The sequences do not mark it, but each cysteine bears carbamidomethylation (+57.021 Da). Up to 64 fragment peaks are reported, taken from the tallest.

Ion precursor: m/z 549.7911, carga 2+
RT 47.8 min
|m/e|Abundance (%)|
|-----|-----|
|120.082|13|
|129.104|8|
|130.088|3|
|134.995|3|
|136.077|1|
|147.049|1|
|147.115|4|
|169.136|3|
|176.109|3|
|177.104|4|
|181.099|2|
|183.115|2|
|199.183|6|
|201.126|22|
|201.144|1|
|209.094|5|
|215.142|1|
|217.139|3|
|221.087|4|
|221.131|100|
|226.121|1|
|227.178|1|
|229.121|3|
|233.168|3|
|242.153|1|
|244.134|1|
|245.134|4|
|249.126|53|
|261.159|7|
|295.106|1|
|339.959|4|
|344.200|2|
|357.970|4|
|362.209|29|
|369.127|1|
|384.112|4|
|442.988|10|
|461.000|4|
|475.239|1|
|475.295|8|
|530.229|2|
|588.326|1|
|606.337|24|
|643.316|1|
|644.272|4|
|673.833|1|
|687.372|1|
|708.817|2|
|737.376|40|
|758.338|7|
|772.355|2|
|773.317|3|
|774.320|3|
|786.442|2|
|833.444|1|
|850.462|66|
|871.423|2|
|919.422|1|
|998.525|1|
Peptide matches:
1. TFLMMITNK - 0.99
Mods: none; Formula: C49H83N11O13S2; Intensity explained: 74%; Bond coverage: 7 of 8; Protein match: Serpin A9 (SERPINA9, Q86WD7); Residues: 392-400; Species: Homo sapiens
Peaks accounted for:
| m/z | ion |
|---|---|
| 221.13 | a2 |
| 850.46 | y7 |
| 249.13 | b2 |
| 737.38 | b6 |
| 362.21 | b3 |
| 606.34 | y5 |
| 120.08 | F immonium |
| 129.10 | y1-H2O |
| 475.30 | y4 |
| 261.16 | y2 |
| 245.13 | LM internal |
| 147.12 | y1 |
| 217.14 | LM-CO internal |
| 130.09 | y1-NH3 |
| 344.20 | b3-H2O |
| 475.24 | b4-H2O |
| 215.14 | IT internal |
| 244.13 | y2-NH3 |
| 833.44 | y7-NH3 |
| 588.33 | y5-H2O |

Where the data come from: The sample was sourced from Homo sapiens. Peptides were generated by digestion with trypsin. Dissociation method: HCD.